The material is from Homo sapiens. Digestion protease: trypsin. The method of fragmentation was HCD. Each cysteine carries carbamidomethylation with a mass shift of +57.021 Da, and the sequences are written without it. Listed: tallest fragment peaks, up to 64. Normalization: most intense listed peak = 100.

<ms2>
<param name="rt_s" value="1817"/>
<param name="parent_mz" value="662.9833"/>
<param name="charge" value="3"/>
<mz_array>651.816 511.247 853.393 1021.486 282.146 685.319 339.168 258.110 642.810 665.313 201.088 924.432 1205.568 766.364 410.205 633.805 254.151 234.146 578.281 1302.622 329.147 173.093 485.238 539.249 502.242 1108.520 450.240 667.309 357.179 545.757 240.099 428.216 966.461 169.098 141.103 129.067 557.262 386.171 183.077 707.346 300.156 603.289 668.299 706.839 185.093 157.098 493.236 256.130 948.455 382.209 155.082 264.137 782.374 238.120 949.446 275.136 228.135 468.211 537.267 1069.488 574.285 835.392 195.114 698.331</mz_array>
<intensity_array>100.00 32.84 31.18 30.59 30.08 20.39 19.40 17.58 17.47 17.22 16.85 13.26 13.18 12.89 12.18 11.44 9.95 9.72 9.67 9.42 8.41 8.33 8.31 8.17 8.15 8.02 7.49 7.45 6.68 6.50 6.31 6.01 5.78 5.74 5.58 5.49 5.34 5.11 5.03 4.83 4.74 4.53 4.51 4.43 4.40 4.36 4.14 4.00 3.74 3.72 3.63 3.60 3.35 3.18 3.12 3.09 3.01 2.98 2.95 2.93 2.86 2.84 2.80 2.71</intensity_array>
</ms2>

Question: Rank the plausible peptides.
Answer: EAVGAEQPPSPASTSSQESK - 99%

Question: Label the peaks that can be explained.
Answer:
- 234.146: y2
- 578.281: y5
- 665.313: y6
- 766.364: y7
- 853.393: y8
- 924.432: y9
- 1021.486: y10
- 511.247: y10 2+
- 1108.520: y11
- 1205.568: y12
- 603.289: y12 2+
- 1302.622: y13
- 651.816: y13 2+
- 201.088: b2
- 300.156: b3
- 357.179: b4
- 428.216: b5
- 557.262: b6
- 685.319: b7
- 782.374: b8
- 966.461: b10
- 502.242: y10-H2O 2+
- 545.757: y11-H2O 2+
- 642.810: y13-H2O 2+
- 706.839: y14-H2O 2+
- 183.077: b2-H2O
- 282.146: b3-H2O
- 339.168: b4-H2O
- 410.205: b5-H2O
- 539.249: b6-H2O
- 667.309: b7-H2O
- 948.455: b10-H2O
- 173.093: a2
- 129.067: internal GA
- 141.103: internal PA-CO
- 157.098: internal VG
- 169.098: internal PA
- 185.093: internal PS
- 195.114: internal PP
- 228.135: internal AVG
- 238.120: internal SPA-H2O
- 240.099: internal EQ-H2O
- 256.130: internal SPA
- 258.110: internal EQ
- 329.147: internal AEQ
- 386.171: internal GAEQ
- 450.240: internal PPSPA
- 537.267: internal PPSPAS
- 707.346: y14-H2O 2+ isotope

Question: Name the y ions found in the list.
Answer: y2, y5, y6, y7, y8, y9, y10, y11, y12 and y13.

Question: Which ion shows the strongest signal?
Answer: The m/z 651.816 peak is y13 2+, meaning the last 13 residues (PPSPASTSSQESK), charge 2+.